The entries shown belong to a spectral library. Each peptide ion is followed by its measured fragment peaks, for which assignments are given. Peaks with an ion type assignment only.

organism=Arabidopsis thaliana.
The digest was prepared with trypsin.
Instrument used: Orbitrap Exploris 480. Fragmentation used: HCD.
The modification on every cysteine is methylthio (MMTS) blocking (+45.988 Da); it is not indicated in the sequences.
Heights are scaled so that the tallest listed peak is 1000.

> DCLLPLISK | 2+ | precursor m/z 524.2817
183.15(236) <internal LP-CO>; 211.14(325) <internal LP>; 234.15(152) <y2>; 237.04(729) <a2>; 265.03(760) <b2>;
324.23(247) <internal LLP>; 347.23(222) <y3>; 350.12(119) <a3>; 378.12(212) <b3>; 557.37(1000) <y5>;
670.45(465) <y6>; 783.54(333) <y7>
Reliability: confident, 99%